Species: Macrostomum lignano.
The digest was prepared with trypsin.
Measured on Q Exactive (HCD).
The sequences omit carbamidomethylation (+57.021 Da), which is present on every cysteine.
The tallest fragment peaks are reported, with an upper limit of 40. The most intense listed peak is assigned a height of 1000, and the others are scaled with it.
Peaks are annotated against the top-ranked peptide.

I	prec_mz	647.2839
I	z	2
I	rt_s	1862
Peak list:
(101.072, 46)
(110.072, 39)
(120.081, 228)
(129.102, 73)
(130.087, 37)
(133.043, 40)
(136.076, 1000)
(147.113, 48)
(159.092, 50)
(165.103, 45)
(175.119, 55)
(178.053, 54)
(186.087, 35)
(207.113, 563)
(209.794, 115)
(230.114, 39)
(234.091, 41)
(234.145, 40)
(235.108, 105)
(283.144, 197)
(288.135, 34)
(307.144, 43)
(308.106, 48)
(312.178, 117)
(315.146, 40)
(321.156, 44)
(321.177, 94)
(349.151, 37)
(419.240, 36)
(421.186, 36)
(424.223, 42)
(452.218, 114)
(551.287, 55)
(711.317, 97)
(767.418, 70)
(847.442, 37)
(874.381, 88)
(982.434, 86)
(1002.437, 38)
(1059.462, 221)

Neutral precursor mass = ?
1292.553 Da, which is the difference m/z − 1.00728 multiplied by 2.

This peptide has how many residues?
A total of 12 residues.

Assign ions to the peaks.
147.113 [y1 +K], 234.145 [y2 +S], 321.177 [y3 +S], 452.218 [y4 +M], 551.287 [y5 +V], 711.317 [y6 +C], 874.381 [y7 +Y], 1002.437 [y9 +GA], 1059.462 [y10 +G], 235.108 [b2 +AY], 349.151 [b4 +GG], 129.102 [y1-H2O], 130.087 [y1-NH3], 207.113 [a2], 321.156 [a4], 186.087 [int(GGA)], 133.043 [immonium C(cam)], 136.076 [immonium Y]

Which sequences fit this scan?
{"AYGGAYCVMSSK": "99%"}

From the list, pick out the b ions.
b2 and b4.

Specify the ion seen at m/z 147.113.
The peak at m/z 147.113 comes from y1, that is, the last residue (K), charge 1+.

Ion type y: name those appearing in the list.
y1, y2, y3, y4, y5, y6, y7, y9 and y10.

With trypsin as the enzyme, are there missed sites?
No site was missed.